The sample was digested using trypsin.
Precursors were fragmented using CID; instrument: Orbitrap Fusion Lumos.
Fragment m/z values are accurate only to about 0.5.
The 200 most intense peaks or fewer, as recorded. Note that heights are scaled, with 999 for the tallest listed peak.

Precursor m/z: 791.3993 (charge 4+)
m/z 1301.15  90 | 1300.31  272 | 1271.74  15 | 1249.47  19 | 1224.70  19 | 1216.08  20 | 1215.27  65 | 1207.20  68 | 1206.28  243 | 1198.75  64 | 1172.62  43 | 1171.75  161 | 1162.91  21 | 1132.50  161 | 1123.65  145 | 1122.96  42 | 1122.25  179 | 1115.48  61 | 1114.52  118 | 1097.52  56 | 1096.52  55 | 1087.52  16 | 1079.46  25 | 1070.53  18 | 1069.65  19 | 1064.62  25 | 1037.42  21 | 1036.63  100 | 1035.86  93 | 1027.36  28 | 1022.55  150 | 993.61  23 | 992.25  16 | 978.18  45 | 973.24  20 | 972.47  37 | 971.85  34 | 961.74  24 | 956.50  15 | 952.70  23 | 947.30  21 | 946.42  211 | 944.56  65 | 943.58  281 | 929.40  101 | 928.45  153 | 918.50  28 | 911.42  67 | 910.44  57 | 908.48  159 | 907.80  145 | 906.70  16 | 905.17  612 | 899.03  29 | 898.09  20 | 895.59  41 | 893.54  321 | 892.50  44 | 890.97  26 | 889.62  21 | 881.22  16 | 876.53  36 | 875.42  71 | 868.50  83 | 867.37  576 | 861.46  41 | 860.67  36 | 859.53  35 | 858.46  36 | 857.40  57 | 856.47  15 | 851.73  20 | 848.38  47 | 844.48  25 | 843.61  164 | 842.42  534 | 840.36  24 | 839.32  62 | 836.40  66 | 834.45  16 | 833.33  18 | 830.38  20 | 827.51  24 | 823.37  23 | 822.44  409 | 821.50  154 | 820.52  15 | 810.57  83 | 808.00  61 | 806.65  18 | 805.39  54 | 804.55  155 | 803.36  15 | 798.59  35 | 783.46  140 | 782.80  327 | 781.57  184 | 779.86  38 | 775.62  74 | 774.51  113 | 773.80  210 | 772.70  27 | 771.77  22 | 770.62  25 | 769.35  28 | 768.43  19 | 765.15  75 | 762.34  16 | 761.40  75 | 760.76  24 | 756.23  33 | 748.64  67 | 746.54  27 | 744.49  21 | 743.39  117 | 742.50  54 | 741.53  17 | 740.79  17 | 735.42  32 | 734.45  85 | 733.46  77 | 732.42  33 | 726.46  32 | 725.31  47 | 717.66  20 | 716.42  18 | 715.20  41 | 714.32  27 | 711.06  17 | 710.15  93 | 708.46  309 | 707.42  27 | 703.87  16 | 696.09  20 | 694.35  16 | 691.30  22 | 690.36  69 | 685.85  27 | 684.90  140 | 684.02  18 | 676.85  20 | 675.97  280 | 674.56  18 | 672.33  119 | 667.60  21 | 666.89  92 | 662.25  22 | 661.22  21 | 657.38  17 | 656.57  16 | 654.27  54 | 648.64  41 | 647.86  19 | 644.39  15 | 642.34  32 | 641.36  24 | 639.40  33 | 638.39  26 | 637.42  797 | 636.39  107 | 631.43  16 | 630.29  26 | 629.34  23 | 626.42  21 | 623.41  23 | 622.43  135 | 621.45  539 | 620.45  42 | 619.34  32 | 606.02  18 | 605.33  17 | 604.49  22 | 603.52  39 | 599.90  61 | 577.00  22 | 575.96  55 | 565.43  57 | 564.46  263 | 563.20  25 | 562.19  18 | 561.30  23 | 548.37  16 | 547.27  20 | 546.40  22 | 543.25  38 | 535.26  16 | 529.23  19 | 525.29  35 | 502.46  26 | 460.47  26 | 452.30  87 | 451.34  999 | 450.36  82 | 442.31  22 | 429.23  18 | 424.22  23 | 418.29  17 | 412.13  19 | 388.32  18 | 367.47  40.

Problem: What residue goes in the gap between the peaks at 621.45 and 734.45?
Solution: With a residue mass of 113.08, leucine or isoleucine (L/I) matches the gap of 113.00.

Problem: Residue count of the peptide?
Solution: Peptide length = 24 residues.

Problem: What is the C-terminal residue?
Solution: Lysine (K)

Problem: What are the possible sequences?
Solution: (tmtpro)-AHEPTYFTVDC(mmts)AEAGQGDVSIGIK(tmtpro)
Posterior probability: 0.99

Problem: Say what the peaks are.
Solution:
- 451.34: y1
- 621.45: y3
- 822.44: b5-H2O
- 943.58: b14^2+
- 675.97: b9^2+
- 1300.31: b22^2+
- 564.46: y2
- 1206.28: b20-H2O^2+
- 1122.25: b18^2+
- 1132.50: b7-H2O
- 1171.75: b19^2+
- 804.55: y5-NH3
- 821.50: y5
- 907.80: b13^2+
- 622.43: y3 M+1
- 1035.86: b16^2+ or y7
- 452.30: y1 M+1
- 734.45: y4
- 565.43: y2 M+1
- 805.39: y5-NH3 M+1
- 735.42: y4 M+1
- 642.34: b3
- 823.37: b5-H2O M+1

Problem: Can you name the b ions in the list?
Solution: b3, b9, b13, b14, b18, b19 and b22.